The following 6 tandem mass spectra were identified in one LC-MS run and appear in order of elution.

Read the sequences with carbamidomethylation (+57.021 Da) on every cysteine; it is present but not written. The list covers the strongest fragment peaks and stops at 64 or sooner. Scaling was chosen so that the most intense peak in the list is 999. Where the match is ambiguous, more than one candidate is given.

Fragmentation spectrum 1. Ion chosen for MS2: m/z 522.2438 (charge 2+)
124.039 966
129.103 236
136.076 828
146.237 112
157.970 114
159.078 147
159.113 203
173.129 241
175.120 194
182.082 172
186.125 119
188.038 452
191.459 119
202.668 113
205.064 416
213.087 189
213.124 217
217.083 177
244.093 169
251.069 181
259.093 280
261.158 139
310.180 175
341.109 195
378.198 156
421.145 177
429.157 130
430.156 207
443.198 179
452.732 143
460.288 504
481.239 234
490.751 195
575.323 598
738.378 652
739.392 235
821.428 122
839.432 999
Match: GM(ox)TYDTIAR
Confidence: 99%
Could also be: none close
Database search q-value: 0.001; Order taken from the database: G1-M2, T6-A8
Fragment ions:
imm(Y)	136.08
y1	175.12
b2	205.06
internal-DT	217.08
y4	460.29
y5	575.32
y6	738.38
y7-H2O	821.43
y7	839.43

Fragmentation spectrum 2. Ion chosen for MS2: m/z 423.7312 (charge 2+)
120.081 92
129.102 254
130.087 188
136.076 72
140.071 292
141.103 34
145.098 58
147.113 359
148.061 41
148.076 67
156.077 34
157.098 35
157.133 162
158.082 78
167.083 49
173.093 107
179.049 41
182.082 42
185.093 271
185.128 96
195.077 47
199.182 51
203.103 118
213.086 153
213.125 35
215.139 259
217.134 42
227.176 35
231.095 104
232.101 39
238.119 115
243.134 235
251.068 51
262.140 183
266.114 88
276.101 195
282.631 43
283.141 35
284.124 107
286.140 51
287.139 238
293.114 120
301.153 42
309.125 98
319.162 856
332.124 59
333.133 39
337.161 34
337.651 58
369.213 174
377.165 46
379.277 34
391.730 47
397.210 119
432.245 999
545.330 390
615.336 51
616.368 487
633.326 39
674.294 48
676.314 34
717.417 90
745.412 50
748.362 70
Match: ETALLGDK
Confidence: 99%
Could also be: none close
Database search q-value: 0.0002; Order taken from the database: none
Fragment ions:
y1-H2O	129.10
y1-NH3	130.09
internal-TA-CO	145.10
y1	147.11
internal-AL-CO	157.13
internal-TA	173.09
internal-AL	185.13
internal-LL-CO	199.18
a2	203.10
b2-H2O	213.09
internal-LL	227.18
b2	231.10
y2	262.14
b3-H2O	284.12
internal-LGD	286.14
y3-H2O	301.15
y3	319.16
b4-H2O	397.21
y4	432.25
y5	545.33
y6	616.37
y7	717.42

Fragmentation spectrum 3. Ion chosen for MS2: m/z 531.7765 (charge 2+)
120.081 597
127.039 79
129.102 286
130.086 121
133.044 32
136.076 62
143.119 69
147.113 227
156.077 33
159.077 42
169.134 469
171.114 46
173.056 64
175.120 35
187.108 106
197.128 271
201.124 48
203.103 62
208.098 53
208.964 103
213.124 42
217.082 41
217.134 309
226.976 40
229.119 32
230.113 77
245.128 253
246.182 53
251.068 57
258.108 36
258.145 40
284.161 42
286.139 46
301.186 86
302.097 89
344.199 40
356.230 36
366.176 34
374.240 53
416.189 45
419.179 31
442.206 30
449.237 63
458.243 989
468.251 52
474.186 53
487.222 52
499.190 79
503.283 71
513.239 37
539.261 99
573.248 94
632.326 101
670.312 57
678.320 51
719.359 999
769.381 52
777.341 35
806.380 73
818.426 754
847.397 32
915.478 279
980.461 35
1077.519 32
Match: FPVSEEQVK
Confidence: 99%
Could also be: none close
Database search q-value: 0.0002; Order taken from the database: none
Fragment ions:
imm(F)	120.08
y1-H2O	129.10
y1-NH3	130.09
y1	147.11
internal-PV-CO	169.13
internal-VS	187.11
internal-PV	197.13
internal-SE	217.08
a2	217.13
internal-EQ-CO	230.11
b2	245.13
y2	246.18
internal-EQ	258.11
internal-PVS	284.16
b3	344.20
y3-H2O	356.23
y3	374.24
y8-H2O++	449.24
y8++	458.24
internal-SEEQ	474.19
y4	503.28
y5	632.33
y6	719.36
y7	818.43
y8	915.48

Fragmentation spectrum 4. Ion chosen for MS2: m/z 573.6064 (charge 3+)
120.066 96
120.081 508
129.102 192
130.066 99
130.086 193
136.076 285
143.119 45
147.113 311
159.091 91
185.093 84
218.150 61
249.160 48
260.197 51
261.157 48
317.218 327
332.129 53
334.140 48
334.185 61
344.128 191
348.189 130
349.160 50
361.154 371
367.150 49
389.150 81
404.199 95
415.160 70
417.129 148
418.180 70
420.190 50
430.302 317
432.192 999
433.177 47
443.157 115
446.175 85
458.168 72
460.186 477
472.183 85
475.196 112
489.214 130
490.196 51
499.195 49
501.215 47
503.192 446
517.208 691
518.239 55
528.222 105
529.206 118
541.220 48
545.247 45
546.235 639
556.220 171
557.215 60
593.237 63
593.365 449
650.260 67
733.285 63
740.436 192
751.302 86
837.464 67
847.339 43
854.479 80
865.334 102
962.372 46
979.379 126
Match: DPNHEGTNNFYIGIK
Confidence: 99%
Could also be: none close
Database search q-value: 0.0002; Order taken from the database: D1-E5
Fragment ions:
imm(F)	120.08
y1-H2O	129.10
y1-NH3	130.09
imm(Y)	136.08
y1	147.11
a2	185.09
y2	260.20
y3	317.22
internal-PNH	349.16
b7-H2O++	367.15
y4	430.30
b8++	433.18
b4-H2O	446.18
b9++	490.20
b5	593.24
y5	593.37
b6	650.26
b7-H2O	733.29
y6	740.44
b7	751.30
b8-H2O	847.34
y7	854.48
b8	865.33
b9-NH3	962.37
b9	979.38

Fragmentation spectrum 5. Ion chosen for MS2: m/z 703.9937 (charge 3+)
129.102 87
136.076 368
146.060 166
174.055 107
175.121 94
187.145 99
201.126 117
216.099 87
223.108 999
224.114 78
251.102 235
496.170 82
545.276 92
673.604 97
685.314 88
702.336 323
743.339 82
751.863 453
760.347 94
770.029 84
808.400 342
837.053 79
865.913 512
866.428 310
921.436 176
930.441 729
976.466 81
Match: SYEDIVNQEVTEEENRR
Confidence: 90%
Could also be: none close
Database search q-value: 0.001; Order taken from the database: S1-Y2, N7-R16
Fragment ions:
imm(Y)	136.08
y1	175.12
a2	223.11
a2 13C	224.11
b2	251.10
y11++	702.34
y12-NH3++	743.34
y12++	751.86
y13++	808.40
y14++	865.91
y15-H2O++	921.44
y15++	930.44

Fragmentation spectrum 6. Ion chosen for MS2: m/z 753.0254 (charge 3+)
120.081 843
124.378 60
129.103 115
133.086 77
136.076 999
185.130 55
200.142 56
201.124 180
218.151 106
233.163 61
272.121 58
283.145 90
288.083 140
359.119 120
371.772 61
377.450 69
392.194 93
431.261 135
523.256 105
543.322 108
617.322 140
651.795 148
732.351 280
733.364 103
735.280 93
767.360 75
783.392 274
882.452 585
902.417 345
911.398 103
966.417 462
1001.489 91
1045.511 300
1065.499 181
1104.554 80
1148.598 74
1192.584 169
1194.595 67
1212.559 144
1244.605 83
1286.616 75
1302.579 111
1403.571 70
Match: LPCGLNGAVYFVSM(ox)DADGGVAK
Confidence: 90%
Could also be: none close
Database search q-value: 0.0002; Order taken from the database: L1-A8, S13-M14, A16-D17, G18-V20, A21-K22
Fragment ions:
imm(F)	120.08
y1-H2O	129.10
imm(Y)	136.08
y2-NH3	201.12
y2	218.15
internal-DADG	359.12
y5	431.26
y7	617.32
y8	732.35
b8	783.39
b9	882.45
y10-CH4SO	902.42
y10	966.42
y11-CH4SO	1001.49
b10	1045.51
y11	1065.50
b11	1192.58
y12	1212.56

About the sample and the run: Species in the dataset: Lathyrus oleraceus and Aspergillus oryzae RIB40. The study asks how spore inoculum size affects solid-state fermentation of whole yellow pea by Aspergillus oryzae, grown for 7 days. Aqueous extracts of colonized peas from different inoculum sizes were compared by secretome proteomics, alongside enzyme assays, colonization, biomass loss and sporulation. Aqueous extracts of colonized peas; SDC lysis, TCEP/CAA reduction-alkylation, Lys-C/trypsin digestion, C18 cleanup; nanoLC C18 85 min gradient, Orbitrap Exploris 480 DDA HCD, technical triplicates. Peptides were produced with trypsin as the protease. Instrument | Orbitrap Exploris 480.